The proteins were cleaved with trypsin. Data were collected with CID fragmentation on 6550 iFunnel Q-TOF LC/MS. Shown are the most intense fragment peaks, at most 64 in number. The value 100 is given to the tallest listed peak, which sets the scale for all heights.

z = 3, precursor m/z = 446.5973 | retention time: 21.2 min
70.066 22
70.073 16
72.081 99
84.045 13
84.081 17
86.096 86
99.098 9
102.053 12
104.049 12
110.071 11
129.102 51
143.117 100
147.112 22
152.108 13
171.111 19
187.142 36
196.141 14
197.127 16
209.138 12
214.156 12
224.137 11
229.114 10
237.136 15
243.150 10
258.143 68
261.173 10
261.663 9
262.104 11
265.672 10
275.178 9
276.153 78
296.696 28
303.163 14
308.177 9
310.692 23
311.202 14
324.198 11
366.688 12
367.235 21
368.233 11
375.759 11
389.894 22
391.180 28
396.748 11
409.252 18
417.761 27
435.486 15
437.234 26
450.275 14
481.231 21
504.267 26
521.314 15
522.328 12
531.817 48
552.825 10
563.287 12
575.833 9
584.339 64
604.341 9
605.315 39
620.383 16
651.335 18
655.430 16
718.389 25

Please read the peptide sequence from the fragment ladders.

A neutral mass of 1336.770 Da follows from the precursor at m/z 446.5973 with charge 3+.

y ladder from the C-terminus, baseline water + proton = 19.018:
y1 147.112: +128.094 = K
y2 276.153: +129.041 = E
y3 391.180: +115.027 = D
y4 504.267: +113.087 = L/I
y5 605.315: +101.048 = T
y6 718.389: +113.074 = L/I
Final y -> MH+: 619.39 = an unresolved gap

For the b series, read from the N-terminus and start from a proton (1.007):
b2 171.111: +170.104 = a gap, perhaps A + V, or G + L/I
b3 308.177: +137.066 = H
b4 450.275: +142.098 = K(+14.02)
b5 521.314: +71.039 = A
b6 620.383: +99.069 = V

These steps get as far as [gap 170.104]HK(me)AVLTLDEK, leaving the gaps open. Any L could be I.

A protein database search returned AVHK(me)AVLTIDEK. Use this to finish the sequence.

AV weighs 170.106, for the gap of 170.104.
The peptide's calculated mass is 1336.771 Da.

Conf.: fairly high, 85%
Annotated peaks: 72.081 V immonium, 84.045 E-H2O immonium, 84.081 K-NH3 immonium, 86.096 L/I immonium, 102.053 E immonium, 110.071 H immonium, 129.102 y1-H2O, 143.117 a2, 147.112 y1, 171.111 b2, 214.156 K(me)A internal, 229.114 ID internal, 258.143 y2-H2O, 276.153 y2, 303.163 y5++, 308.177 b3, 310.692 b6++, 367.235 b7++, 389.894 y10+++, 391.180 y3, 409.252 b8-NH3++, 417.761 b8++, 450.275 b4, 504.267 y4, 521.314 b5, 531.817 b10++, 575.833 y10-NH3++, 584.339 y10++, 605.315 y5, 620.383 b6, 718.389 y6